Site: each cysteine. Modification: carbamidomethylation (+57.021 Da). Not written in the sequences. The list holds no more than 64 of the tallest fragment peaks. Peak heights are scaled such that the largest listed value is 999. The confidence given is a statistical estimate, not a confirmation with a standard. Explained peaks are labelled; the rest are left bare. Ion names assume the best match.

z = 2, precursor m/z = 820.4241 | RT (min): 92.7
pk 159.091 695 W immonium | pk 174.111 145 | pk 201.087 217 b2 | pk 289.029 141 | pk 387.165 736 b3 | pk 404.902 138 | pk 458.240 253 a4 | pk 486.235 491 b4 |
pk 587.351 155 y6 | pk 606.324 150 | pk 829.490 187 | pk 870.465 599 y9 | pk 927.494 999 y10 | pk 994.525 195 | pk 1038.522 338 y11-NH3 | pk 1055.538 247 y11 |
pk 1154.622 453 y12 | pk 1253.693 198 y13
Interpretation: AEWVVQGPGENAGVVK 0.90
Modifications: none | Mass error: -1.8 ppm | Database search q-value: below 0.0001 | Source protein: Phosphoribosylformylglycinamidine synthase subunit PurL (purL, O67691) | Position in protein: 58-73 | Organism: Aquifex aeolicus | Neutral mass: 1638.834 Da | Stretches of unproven order: A1-E2, P8-E10, N11-K16

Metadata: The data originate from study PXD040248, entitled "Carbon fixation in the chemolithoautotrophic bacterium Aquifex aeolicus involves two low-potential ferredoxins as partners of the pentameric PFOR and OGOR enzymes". The sample under study is from Aquifex aeolicus. Experimental condition: strain: VF5; material: cells; medium: SME mineral medium with H2/CO2 and thiosulfate; time: late exponential phase; extract: soluble fraction. Enzymatic digestion was performed using trypsin. The peptide ions were fragmented by HCD; the mass spectrometer was Q Exactive.